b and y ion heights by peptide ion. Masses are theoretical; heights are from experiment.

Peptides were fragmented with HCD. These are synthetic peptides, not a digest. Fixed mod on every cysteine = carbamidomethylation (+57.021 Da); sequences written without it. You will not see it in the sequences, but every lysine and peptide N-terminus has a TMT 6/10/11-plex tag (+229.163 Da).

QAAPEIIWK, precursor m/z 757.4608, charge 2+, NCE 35
358.229(75%) <b1>
376.276(49%) <y1>
429.266(88%) <b2>
500.303(100%) <b3>
562.355(73%) <y2>
597.356(1%) <b4>
675.439(35%) <y3>
726.398(35%) <b5>
788.523(16%) <y4>
839.482(29%) <b6>
917.566(3%) <y5>
952.567(18%) <b7>
1014.619(49%) <y6>
1085.656(11%) <y7>
1138.646(3%) <b8>
1156.693(12%) <y8>

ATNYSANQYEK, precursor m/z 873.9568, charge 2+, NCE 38
301.207(69%) <b1>
376.276(100%) <y1>
402.255(40%) <b2>
505.318(47%) <y2>
516.298(68%) <b3>
668.382(48%) <y3>
679.361(48%) <b4>
766.393(50%) <b5>
796.440(21%) <y4>
837.430(31%) <b6>
910.483(34%) <y5>
951.473(33%) <b7>
981.520(27%) <y6>
1068.552(38%) <y7>
1079.532(34%) <b8>
1231.616(16%) <y8>
1242.595(16%) <b9>
1345.659(10%) <y9>
1371.638(14%) <b10>
1446.706(14%) <y10>

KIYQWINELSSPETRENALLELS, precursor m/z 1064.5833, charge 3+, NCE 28
106.050(4%) <y1>
219.134(28%) <y2>
348.177(12%) <y3>
432.291(4%) <b3 2+>
461.261(12%) <y4>
496.321(16%) <b4 2+>
574.345(4%) <y5>
589.360(32%) <b5 2+>
645.902(56%) <b6 2+>
686.359(4%) <y12 2+>
702.924(24%) <b7 2+>
767.445(76%) <b8 2+>
823.987(100%) <b9 2+>
867.503(56%) <b10 2+>
911.019(32%) <b11 2+>
1145.616(8%) <y10>
1217.163(8%) <b16 2+>
1274.184(8%) <b17 2+>
1274.659(12%) <y11>
1290.797(8%) <b6>
1309.703(16%) <b18 2+>
1366.245(36%) <b19 2+>
1371.711(24%) <y12>
1422.787(16%) <b20 2+>
1458.743(12%) <y13>
1487.308(24%) <b21 2+>
1545.776(16%) <y14>